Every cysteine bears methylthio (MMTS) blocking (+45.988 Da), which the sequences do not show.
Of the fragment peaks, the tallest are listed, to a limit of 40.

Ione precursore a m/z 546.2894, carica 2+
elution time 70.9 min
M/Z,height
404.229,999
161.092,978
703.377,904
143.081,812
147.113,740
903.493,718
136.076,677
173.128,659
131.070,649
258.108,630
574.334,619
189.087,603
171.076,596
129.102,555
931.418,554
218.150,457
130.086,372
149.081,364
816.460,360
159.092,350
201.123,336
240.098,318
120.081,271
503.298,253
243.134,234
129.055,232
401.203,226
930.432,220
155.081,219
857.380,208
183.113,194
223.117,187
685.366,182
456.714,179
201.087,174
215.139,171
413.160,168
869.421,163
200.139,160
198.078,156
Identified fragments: 147.113 y1, 218.150 y2, 404.229 y3, 503.298 y4, 574.334 y5, 703.377 y6, 816.460 y7, 903.493 y8, 189.087 b2, 129.102 y1-H2O, 130.086 y1-NH3, 200.139 y2-H2O, 201.123 y2-NH3, 685.366 y6-H2O, 171.076 b2-H2O, 258.108 b3-H2O, 161.092 a2, 201.087 int. EA, 215.139 int. LE-CO, 243.134 int. LE, 401.203 int. SLEA, 159.092 imm. W
Best match: STSLEAVWAK (confident)
Elemental formula: C49H78N12O16
Theoretical neutral mass: 1090.5659 Da
Precursor mass error: -1.5 ppm
Explained intensity: 63%
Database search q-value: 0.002
Measured neutral mass: 1090.564 Da

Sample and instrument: Species of origin: Marchantia polymorpha. The proteins were cleaved with trypsin. MS instrument: Orbitrap Exploris 480 | fragmentation: HCD.